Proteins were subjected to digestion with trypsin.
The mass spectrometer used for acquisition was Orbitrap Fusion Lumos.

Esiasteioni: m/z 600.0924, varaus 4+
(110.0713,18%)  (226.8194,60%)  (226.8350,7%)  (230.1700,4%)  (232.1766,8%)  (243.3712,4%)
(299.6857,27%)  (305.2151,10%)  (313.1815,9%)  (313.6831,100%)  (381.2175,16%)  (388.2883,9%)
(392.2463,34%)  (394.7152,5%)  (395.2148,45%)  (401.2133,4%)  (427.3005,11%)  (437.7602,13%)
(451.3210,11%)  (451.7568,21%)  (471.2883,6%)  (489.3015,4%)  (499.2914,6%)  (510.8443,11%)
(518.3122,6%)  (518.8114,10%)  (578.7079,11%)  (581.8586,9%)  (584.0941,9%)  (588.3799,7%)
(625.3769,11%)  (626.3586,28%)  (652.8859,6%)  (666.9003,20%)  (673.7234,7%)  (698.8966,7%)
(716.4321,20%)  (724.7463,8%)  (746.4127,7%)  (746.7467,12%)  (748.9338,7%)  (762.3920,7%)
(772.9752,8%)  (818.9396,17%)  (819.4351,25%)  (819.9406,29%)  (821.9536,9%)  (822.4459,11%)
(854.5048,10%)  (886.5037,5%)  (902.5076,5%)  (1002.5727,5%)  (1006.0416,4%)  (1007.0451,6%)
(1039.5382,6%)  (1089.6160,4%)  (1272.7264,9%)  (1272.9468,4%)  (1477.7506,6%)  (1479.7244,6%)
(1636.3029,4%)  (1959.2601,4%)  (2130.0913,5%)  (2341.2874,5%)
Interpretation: [+304.2071]-SPHYIVM[+15.9949]NDK[+304.2071]K[+304.2071]H
Confidence: near certain, 99%
Alternative assignments: none
Modifications: a TMTpro tag on the N-terminus, oxidation on M7, a TMTpro tag on K10 and a TMTpro tag on K11
Formula: C89[13C]21H176N22[15N]6O28S
Error: -2.1 ppm
Cleavages seen: 9 of 11
Explained peaks:
313.6831,b3²⁺
395.2148,b4²⁺
392.2463,b1
626.3586,b3
451.7568,b5²⁺
666.9003,y6-CH4SO²⁺
110.0713,H immonium
510.8443,y3²⁺
625.3769,y5²⁺
305.2151,cleaved tag
854.5048,y9-CH4SO²⁺
584.0941,precursor-CH4SO⁴⁺
698.8966,y6²⁺
588.3799,y2
471.2883,b2-H2O
499.2914,y7³⁺
902.5076,b5
886.5037,y9²⁺
489.3015,b2